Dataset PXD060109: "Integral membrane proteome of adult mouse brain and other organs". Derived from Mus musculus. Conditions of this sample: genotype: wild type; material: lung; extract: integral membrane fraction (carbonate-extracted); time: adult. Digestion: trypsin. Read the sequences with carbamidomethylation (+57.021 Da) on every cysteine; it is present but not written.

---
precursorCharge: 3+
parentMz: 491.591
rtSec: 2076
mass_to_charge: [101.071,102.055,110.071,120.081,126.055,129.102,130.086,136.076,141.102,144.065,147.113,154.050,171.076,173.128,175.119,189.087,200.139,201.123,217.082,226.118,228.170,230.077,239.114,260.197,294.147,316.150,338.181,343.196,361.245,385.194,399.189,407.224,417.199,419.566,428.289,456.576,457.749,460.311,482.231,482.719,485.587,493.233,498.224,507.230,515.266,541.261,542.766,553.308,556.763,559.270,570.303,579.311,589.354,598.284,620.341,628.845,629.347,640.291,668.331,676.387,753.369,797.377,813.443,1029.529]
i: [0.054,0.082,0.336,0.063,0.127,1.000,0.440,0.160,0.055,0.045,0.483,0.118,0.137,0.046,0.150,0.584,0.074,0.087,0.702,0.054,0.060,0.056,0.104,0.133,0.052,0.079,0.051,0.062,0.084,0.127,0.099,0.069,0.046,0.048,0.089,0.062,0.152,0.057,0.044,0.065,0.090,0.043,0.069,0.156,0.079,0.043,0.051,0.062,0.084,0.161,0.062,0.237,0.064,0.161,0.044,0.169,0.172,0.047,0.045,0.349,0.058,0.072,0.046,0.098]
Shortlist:
  SEVKDTHSEVTLK [almost certain]
Theoretical neutral mass: 1471.7518 Da | Matched intensity: 79% | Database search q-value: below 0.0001 | Source protein: Inhibitor of nuclear factor kappa-B kinase-interacting protein (Ikbip, Q9DBZ1) | Residues: 172-184
Peaks accounted for: 102.055 immonium E, 110.071 immonium H, 129.102 y1-H2O+, 130.086 y1-NH3+, 147.113 y1+, 173.128 int VT-CO, 189.087 a2+, 201.123 int VT, 217.082 b2+, 228.170 int VK, 239.114 int TH, 260.197 y2+, 316.150 b3+, 343.196 int VKD, 361.245 y3+, 399.189 b7++, 407.224 y7++, 417.199 int SEVT, 419.566 y11+++, 457.749 y8++, 460.311 y4+, 482.231 int KDTH, 485.587 p-H2O+++, 498.224 b9-H2O++, 507.230 b9++, 515.266 y9++, 541.261 b5-H2O+, 556.763 b10++, 559.270 b5+, 570.303 y10-H2O++, 579.311 y10++, 589.354 y5+, 598.284 b11-H2O++, 628.845 y11++, 629.347 y11++ isotope, 676.387 y6+, 797.377 b7+, 813.443 y7+, 1029.529 y9+